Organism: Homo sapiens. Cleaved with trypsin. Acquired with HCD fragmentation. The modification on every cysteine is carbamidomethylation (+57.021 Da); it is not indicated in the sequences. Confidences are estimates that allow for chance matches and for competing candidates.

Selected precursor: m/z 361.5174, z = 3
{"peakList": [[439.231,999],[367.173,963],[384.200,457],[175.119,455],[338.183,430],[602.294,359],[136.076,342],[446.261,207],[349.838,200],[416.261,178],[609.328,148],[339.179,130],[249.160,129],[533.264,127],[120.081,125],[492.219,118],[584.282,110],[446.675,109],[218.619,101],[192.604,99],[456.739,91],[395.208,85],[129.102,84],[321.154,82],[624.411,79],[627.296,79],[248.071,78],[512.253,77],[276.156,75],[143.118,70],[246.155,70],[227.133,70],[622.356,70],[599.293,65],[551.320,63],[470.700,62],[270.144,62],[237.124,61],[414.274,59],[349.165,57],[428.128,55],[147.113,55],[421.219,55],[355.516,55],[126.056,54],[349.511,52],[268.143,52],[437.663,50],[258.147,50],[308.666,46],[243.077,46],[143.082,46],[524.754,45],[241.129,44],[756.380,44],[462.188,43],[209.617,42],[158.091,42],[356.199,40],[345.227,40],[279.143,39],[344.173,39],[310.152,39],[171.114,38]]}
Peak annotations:
175.12	y1+
338.18	y2+
439.23	y3+
602.29	y4+
456.74	y7++
384.20	b3+
192.60	b3++
241.13	b4++
158.09	y1-NH3+
321.15	y2-NH3+
421.22	y3-H2O+
584.28	y4-H2O+
310.15	b2-NH3+
367.17	b3-NH3+
627.30	b5-NH3+
143.08	a1+
355.52	precursor-H2O+++
136.08	imm Y
Potential peptides:
  [+42.0106]-QRGPYTYR (very strong, 99%)
Cleavages seen: 6 of 7 | From protein: Platelet glycoprotein 4 (CD36, P16671)